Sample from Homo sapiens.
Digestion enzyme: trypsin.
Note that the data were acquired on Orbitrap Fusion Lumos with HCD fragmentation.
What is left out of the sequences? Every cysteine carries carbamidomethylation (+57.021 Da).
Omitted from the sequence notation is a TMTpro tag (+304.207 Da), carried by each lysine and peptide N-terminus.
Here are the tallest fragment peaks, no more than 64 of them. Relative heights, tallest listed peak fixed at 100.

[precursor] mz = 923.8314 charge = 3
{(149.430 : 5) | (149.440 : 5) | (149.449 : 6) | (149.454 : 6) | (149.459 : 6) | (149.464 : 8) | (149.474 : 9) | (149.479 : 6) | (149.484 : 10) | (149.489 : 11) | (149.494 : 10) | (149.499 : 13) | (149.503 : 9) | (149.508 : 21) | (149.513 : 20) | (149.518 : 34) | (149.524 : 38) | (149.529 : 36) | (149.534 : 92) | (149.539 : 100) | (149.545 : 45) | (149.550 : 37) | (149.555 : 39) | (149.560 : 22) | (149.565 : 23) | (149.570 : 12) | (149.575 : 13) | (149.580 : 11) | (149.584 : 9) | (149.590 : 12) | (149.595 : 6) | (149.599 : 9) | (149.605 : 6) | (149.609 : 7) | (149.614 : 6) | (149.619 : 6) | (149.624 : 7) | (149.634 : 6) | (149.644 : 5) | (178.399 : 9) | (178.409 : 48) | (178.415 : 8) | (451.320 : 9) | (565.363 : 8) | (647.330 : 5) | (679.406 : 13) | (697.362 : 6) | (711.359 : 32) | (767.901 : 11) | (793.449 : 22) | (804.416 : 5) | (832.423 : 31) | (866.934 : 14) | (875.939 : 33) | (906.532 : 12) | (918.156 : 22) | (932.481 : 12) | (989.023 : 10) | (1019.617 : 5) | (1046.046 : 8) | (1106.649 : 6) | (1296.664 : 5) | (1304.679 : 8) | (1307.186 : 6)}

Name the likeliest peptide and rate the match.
{"TCRPSTQSAQIESLLNNNK": "99%"}

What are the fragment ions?
451.320 → y1 +K
565.363 → y2 +N
679.406 → y3 +N
793.449 → y4 +N
906.532 → y5 +L
1019.617 → y6 +L
1106.649 → y7 +S
647.330 → b9^2+
711.359 → b10^2+ +Q
767.901 → b11^2+ +I
832.423 → b12^2+ +E
875.939 → b13^2+ +S
932.481 → b14^2+ +L
989.023 → b15^2+ +L
1046.046 → b16^2+ +N
866.934 → b13-H2O^2+
918.156 → parent-NH3^3+

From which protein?
Alpha-1,6-mannosyl-glycoprotein 2-beta-N-acetylglucosaminyltransferase (MGAT2, Q10469), residues 385 to 403.

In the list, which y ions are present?
y1, y2, y3, y4, y5, y6 and y7.